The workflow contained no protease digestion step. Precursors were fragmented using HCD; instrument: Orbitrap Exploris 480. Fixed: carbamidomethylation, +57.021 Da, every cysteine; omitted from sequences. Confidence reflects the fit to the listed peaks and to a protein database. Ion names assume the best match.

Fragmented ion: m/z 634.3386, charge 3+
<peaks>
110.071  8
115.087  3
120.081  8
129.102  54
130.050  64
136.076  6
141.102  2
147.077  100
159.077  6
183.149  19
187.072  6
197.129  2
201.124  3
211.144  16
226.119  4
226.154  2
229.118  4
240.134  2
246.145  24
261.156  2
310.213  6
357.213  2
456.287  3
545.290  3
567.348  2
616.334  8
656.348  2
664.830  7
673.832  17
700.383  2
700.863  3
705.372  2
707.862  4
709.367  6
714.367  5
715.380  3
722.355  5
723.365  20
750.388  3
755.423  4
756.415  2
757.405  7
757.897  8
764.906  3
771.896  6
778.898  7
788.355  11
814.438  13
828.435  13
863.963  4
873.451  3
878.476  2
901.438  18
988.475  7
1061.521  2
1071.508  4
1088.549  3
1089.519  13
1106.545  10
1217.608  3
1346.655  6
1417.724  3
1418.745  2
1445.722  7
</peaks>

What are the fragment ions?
{"y1-NH3": 130.050, "y1": 147.077, "a2": 159.077, "internal PI-CO": 183.149, "b2": 187.072, "internal VP": 197.129, "internal IS": 201.124, "internal PI": 211.144, "y2-NH3": 229.118, "y2": 246.145, "internal VPI": 310.213, "internal KEV": 357.213, "y4": 456.287, "b12-H2O 2+": 664.830, "b12 2+": 673.832, "b13-H2O 2+": 714.367, "b13 2+": 723.365, "b14 2+": 771.896, "b7": 788.355, "b15 2+": 828.435, "b8": 901.438, "b9": 988.475, "a10": 1061.521, "b10-H2O": 1071.508, "b10": 1089.519, "b11": 1217.608, "b12": 1346.655, "a13": 1417.724, "b13": 1445.722}

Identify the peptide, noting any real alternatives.
DASQRTEISTKEVPIVQ (secure)

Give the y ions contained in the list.
y1, y2 and y4.

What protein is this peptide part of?
Band 4.1-like protein 2 (EPB41L2, O43491), residues 882 to 898.

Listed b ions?
b2, b7, b8, b9, b10, b11, b12, b13, b14 and b15.